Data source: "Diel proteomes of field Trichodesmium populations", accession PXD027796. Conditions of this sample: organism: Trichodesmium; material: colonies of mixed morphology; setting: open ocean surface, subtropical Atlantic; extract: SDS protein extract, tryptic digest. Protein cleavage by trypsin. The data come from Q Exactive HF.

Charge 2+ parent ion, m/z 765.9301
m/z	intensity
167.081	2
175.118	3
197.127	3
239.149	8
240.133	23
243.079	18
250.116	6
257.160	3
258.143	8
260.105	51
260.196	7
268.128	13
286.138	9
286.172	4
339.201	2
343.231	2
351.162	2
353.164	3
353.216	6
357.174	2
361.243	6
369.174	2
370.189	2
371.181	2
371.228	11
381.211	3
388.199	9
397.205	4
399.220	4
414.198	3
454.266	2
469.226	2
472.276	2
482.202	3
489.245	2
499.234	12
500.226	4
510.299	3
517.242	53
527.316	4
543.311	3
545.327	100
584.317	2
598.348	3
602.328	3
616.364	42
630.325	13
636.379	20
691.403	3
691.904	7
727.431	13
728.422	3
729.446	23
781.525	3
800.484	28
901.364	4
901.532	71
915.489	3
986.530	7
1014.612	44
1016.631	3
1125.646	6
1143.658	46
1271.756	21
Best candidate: MQKEITALAPSTIK
Reliability: possible, 50%
Runners-up: MQKEITALAPSTLK (possible, 50%)
Leucine and isoleucine cannot be told apart here.
Peak labels, taking the likeliest candidate: KE-H2O internal = 240.13, b2-NH3 = 243.08, QK internal = 257.16, KE internal = 258.14, b2 = 260.11, y2 = 260.20, PST-H2O internal = 268.13, PST internal = 286.14, ITA internal = 286.17, y3-H2O = 343.23, ALAP internal = 353.22, APST internal = 357.17, y3 = 361.24, b3-H2O = 370.19, KEI internal = 371.23, b3 = 388.20, PSTI internal = 399.22, KEIT internal = 472.28, a4 = 489.25, b4-H2O = 499.23, b4 = 517.24, y5-H2O = 527.32, y5 = 545.33, y6-H2O = 598.35, a5 = 602.33, y6 = 616.36, b5 = 630.33, y12^2 = 636.38, y13-H2O^2 = 691.40, y7 = 729.45, y8 = 800.48, y9 = 901.53, b8 = 915.49, b9 = 986.53, y10 = 1014.61, y11-H2O = 1125.65, y11 = 1143.66, y12 = 1271.76